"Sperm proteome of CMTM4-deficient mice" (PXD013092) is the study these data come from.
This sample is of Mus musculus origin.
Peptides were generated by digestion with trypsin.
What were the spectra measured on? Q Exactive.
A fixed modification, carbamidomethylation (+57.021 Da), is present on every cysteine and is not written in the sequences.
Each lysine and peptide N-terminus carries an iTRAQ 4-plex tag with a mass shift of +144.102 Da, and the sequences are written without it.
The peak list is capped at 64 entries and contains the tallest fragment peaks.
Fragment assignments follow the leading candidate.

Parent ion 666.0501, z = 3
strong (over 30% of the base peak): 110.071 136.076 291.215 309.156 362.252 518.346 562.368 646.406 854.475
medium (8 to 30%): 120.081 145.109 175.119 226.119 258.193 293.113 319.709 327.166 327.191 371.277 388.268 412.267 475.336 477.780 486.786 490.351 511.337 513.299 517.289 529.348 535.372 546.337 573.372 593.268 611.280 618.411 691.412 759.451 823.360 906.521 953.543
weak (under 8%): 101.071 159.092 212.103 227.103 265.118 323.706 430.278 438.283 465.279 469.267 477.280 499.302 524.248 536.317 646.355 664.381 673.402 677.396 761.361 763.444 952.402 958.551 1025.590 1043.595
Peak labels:
- 101.071: Q immonium
- 120.081: F immonium
- 136.076: Y immonium
- 145.109: whole tag
- 226.119: QP internal
- 258.193: b1
- 265.118: YE-CO internal
- 291.215: y1
- 293.113: YE internal
- 309.156: PQT-H2O internal
- 327.166: PQT internal
- 362.252: y2
- 371.277: b2
- 475.336: y3
- 477.280: y7++
- 490.351: a3
- 518.346: b3
- 562.368: y4
- 618.411: a4
- 646.406: b4
- 673.402: y5-H2O
- 691.412: y5
- 854.475: y6
- 953.543: y7
- 1025.590: b8-H2O
- 1043.595: b8
Peptide candidates:
#1 ILFQPQTAVYESLAK, high, 99%
Mods: only the fixed ones
Precursor error: +0.0 ppm
Share of listed intensity explained: 63%
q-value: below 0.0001
From protein: SEC24 homolog D, COPII coat complex component (Sec24d, Q6NXL1)
Residues: 609-623
Neutral mass: 1995.128 Da
Residues the ladder does not order: P5-A8